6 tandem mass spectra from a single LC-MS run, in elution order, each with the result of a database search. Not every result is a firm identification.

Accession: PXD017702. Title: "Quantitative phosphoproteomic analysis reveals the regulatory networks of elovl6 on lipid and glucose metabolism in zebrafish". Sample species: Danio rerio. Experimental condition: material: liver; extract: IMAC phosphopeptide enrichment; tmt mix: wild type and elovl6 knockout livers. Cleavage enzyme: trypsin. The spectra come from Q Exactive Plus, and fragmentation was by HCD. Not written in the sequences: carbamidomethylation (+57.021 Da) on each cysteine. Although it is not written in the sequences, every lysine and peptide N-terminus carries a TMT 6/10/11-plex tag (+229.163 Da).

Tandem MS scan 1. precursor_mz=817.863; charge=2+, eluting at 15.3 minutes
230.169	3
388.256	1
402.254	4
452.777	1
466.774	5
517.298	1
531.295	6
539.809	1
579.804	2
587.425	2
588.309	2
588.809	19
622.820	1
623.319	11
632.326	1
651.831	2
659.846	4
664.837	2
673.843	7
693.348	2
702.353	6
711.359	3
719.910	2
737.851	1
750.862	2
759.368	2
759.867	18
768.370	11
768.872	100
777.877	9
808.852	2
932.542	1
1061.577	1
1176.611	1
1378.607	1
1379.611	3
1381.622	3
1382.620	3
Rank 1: KSEEEDS(ph)TGD, probable or KSEEEDST(ph)GD, unlikely
The fragments leave the site open.
Labelled peaks under the best match: 768.87: prec-H3PO4^2, 588.81: b6^2, 623.32: b7-H3PO4^2, 673.84: b8-H3PO4^2, 531.30: b5^2, 702.35: b9-H3PO4^2, 230.17: whole tag, 587.43: b1, 808.85: prec-H2O^2, 579.80: b6-H2O^2, 932.54: b4, 1061.58: b5, 1176.61: b6

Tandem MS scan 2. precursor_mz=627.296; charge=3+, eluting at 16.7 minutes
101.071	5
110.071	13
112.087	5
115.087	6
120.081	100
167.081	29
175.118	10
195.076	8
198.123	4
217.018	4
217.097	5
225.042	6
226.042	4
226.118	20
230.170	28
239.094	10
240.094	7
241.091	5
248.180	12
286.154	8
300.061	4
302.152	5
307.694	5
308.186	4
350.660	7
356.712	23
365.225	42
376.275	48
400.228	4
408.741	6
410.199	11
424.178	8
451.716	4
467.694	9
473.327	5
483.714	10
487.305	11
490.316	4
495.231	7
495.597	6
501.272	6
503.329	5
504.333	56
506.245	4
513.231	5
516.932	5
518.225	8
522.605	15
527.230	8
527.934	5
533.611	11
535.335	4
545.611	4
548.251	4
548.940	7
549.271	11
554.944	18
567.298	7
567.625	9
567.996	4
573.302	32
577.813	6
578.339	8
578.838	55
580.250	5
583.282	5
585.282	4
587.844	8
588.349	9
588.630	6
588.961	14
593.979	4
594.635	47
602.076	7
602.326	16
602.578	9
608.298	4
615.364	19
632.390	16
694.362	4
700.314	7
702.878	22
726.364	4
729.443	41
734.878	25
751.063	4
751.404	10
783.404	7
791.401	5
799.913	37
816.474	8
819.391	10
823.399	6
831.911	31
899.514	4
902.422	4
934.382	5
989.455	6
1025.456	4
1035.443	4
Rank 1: no reliable match

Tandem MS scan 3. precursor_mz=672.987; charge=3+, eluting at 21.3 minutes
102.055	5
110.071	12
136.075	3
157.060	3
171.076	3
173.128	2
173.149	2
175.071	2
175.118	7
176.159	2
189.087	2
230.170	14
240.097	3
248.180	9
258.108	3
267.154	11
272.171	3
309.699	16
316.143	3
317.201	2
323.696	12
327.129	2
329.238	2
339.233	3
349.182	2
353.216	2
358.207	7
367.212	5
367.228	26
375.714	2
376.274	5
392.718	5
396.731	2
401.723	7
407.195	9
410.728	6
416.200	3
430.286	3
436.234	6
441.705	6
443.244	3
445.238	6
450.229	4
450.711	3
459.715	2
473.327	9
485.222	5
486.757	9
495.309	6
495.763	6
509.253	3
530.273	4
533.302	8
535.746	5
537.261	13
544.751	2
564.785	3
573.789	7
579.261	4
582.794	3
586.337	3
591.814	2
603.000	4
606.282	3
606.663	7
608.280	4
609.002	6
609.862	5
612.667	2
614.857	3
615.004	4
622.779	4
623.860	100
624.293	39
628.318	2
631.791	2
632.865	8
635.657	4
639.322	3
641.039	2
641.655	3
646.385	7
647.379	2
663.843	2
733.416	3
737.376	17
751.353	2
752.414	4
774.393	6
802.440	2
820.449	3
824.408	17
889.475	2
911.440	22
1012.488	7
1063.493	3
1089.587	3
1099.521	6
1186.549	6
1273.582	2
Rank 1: HPS(ph)ISSSTSSLSSTSSR, confident
Labelled peaks: 624.29: y6, 367.23: b1, 911.44: y9, 824.41: y8, 737.38: y7, 230.17: whole tag, 537.26: y5, 323.70: b4-H3PO4^2, 110.07: imm. H, 267.15: b3-H3PO4^2, 407.20: b5-H2O^2, 533.30: b3-H3PO4, 646.39: b4-H3PO4, 1012.49: y10, 175.12: y1, 410.73: b6-H3PO4^2, 1099.52: y11, 1186.55: y12, 367.21: b5-H3PO4^2, 450.23: y4, 339.23: a1, 450.71: b6-H2O^2, 171.08: int. ST-H2O, 820.45: b6-H3PO4, 416.20: b5^2, 316.14: b3^2, 606.28: y6-H2O, 733.42: b5-H3PO4, 157.06: int. SS-H2O, 459.72: b6^2, 544.75: b8-H2O^2, 349.18: y3, 1273.58: y13, 175.07: int. SS, 189.09: int. ST

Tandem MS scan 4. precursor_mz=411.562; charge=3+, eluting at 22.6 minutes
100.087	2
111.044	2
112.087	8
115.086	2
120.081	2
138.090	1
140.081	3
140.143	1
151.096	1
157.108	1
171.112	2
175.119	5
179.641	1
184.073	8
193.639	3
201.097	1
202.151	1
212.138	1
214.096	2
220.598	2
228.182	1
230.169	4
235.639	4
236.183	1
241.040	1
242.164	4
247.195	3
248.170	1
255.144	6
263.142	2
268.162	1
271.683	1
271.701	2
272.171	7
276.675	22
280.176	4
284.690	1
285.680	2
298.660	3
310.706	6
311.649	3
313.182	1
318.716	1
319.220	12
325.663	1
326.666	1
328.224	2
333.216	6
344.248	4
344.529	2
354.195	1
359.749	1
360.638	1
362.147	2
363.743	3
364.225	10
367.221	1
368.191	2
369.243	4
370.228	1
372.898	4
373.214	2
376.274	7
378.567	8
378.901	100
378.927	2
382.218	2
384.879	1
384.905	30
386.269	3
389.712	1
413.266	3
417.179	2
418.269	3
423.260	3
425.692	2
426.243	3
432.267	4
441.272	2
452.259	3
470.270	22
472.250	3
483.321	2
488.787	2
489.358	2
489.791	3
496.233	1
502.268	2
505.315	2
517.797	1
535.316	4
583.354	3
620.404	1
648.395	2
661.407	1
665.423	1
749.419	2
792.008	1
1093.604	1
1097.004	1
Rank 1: RPS(ph)IPTPR, confident
Labelled peaks: 378.90: prec-H3PO4^3, 276.68: b3-H3PO4^2, 470.27: y4, 112.09: imm. R-NH3, 272.17: y2, 333.22: b4-H3PO4^2, 255.14: y2-NH3, 175.12: y1, 242.16: b2^2, 230.17: whole tag, 235.64: y4^2, 432.27: b6-H3PO4^2, 193.64: b1^2, 452.26: y4-H2O, 583.35: y5, 386.27: b1, 472.25: b6-H2O^2, 483.32: b2, 373.21: y3, 157.11: y1-H2O, 325.66: b3^2, 665.42: b4-H3PO4

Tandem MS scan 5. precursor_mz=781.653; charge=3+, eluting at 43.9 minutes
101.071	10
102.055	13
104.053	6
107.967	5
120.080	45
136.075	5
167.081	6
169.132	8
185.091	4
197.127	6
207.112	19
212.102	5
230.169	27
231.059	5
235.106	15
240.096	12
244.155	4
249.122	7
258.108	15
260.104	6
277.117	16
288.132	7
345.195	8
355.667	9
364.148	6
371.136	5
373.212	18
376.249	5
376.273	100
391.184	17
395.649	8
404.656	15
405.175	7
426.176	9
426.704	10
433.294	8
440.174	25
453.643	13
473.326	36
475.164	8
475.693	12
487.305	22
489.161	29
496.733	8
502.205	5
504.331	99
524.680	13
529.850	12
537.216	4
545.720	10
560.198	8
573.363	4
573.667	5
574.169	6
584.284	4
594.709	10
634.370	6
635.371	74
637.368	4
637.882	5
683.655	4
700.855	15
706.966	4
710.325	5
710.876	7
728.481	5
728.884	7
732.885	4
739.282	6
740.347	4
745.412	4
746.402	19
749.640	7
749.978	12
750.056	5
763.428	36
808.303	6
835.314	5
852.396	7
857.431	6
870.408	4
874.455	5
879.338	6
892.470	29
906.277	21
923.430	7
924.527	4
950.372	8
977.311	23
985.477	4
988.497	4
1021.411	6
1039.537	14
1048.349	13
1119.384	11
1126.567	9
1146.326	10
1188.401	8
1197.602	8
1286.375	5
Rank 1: DTS(ph)S(ph)GS(ph)AAASFEQMQK, possible or DT(ph)S(ph)SGS(ph)AAASFEQMQK, unlikely or DT(ph)SS(ph)GS(ph)AAASFEQMQK, unlikely
The fragments leave the site open.
Labelled peaks under the best match: 376.27: y1, 504.33: y2, 635.37: y3, 120.08: imm. F, 763.43: y4, 892.47: y5, 230.17: whole tag, 977.31: b7-H3PO4, 487.31: y2-NH3, 906.28: b6-H3PO4, 207.11: int. SF-CO, 746.40: y4-NH3, 277.12: int. FE, 235.11: int. SF, 258.11: int. EQ, 1039.54: y6, 1048.35: b8-H3PO4, 102.06: imm. E, 240.10: int. EQ-H2O, 1119.38: b9-H3PO4, 1146.33: b8, 101.07: imm. Q, 1126.57: y7, 345.20: b1, 1197.60: y8, 405.18: int. FEQ, 249.12: int. FE-CO, 739.28: b5-H3PO4, 364.15: int. SFE, 260.10: int. QM, 104.05: imm. M, 874.46: y5-H2O, 1286.38: b10-H2O, 244.16: y2-NH3^2

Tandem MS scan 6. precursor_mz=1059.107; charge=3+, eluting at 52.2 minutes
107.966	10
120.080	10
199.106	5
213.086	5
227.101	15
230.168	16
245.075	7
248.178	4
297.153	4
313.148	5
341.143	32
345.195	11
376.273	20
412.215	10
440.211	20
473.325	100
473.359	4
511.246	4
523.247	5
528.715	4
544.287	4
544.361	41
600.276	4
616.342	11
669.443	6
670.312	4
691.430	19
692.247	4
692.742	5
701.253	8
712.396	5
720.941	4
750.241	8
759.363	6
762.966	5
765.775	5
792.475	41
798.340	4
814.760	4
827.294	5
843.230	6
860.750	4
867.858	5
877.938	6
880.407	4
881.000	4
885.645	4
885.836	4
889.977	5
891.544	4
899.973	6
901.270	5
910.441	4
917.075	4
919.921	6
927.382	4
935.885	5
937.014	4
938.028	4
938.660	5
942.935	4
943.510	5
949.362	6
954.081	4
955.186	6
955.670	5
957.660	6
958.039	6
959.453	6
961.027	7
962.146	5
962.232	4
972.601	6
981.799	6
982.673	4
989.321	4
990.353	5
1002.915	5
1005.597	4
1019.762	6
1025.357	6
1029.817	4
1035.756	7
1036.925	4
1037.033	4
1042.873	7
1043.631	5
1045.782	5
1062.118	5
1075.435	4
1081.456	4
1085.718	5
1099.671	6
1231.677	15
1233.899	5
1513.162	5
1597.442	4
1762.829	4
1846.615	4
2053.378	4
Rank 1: N(deam)GS(ph)EES(ph)EEDDDEFAPENVTFAPK, probable
Labelled peaks: 473.33: y2, 792.48: y5, 544.36: y3, 341.14: int. PEN, 440.21: int. PENV, 376.27: y1, 691.43: y4, 230.17: whole tag, 1231.68: y9, 616.34: y9^2, 345.20: b1, 120.08: imm. F, 1025.36: b7-H3PO4, 827.29: b5, 600.28: b4-H3PO4, 891.54: y6, 1846.62: b14-H3PO4, 1597.44: b11